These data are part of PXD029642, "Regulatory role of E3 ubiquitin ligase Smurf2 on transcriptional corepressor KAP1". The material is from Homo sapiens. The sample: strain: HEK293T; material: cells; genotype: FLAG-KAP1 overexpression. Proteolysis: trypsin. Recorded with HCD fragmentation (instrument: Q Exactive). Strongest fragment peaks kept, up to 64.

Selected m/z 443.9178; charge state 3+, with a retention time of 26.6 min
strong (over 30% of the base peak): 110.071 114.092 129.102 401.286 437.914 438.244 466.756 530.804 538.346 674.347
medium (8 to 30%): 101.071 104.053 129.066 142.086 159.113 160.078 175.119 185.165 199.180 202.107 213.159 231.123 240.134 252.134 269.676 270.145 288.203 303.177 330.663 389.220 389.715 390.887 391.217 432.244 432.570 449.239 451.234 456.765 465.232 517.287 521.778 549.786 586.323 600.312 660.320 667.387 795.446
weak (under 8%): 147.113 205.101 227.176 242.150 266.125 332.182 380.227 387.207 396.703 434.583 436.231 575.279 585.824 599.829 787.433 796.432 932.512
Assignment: [Formyl]-IQKHQEHILR
Estimated confidence: 65%
Alternatives: something unlisted [35%]
Fragment matches: {"175.119": "y1", "288.203": "y2", "401.286": "y3", "538.346": "y4", "269.676": "y4²⁺", "667.387": "y5", "795.446": "y6", "932.512": "y7", "466.756": "y7²⁺", "530.804": "y8²⁺", "142.086": "b1", "270.145": "b2", "332.182": "b5²⁺", "396.703": "b6²⁺", "465.232": "b7²⁺", "521.778": "b8²⁺", "389.220": "y6-H2O²⁺", "389.715": "y6-NH3²⁺", "585.824": "y9-H2O²⁺", "586.323": "y9-NH3²⁺", "252.134": "b2-H2O", "380.227": "b3-H2O", "517.287": "b4-H2O", "114.092": "a1", "242.150": "a2", "437.914": "prec-H2O³⁺", "438.244": "prec-NH3³⁺", "199.180": "internal-IL-CO", "227.176": "internal-IL", "266.125": "internal-HQ", "101.071": "immonium Q", "110.071": "immonium H"}